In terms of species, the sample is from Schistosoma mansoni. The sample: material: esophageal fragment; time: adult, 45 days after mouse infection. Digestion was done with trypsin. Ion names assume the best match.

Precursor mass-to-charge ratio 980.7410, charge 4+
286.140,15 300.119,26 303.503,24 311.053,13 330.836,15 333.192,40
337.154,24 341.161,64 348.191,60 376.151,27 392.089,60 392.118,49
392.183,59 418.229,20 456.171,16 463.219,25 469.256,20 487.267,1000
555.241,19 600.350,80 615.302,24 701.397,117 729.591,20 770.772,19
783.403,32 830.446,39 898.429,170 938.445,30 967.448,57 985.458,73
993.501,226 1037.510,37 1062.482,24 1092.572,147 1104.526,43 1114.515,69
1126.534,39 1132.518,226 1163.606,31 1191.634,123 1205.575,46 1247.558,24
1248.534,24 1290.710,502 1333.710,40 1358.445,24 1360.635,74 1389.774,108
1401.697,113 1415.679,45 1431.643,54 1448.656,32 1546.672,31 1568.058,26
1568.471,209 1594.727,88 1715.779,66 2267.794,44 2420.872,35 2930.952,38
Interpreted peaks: y2 = 333.192 | y4 = 487.267 | y5 = 600.350 | y6 = 701.397 | y7 = 830.446 | y8 = 993.501 | y9 = 1092.572 | y10 = 1191.634 | y11 = 1290.710 | y12 = 1389.774 | y21²⁺ = 1163.606 | b3 = 348.191 | b4 = 463.219 | b10 = 1132.518 | b12 = 1360.635 | b14 = 1594.727 | y4-H2O = 469.256 | b10-H2O = 1114.515 | a10 = 1104.526 | internal PSD = 300.119 | internal PGW = 341.161 | internal YID = 392.183
Likeliest peptide: AYIDPETGRELDSFPSDSSVLNHVVVVYETLPGWK
Confidence: good
Mods: none
Chemical formula: C178H267N43O57
Precursor error: +0.8 ppm
Bond coverage: 15 of 34
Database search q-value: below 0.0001
Observed mass: 3918.935 Da
Residues the ladder does not order: A1-I3, P5-E10, L11-D12, S13-F14, P15-H23, P32-G33, W34-K35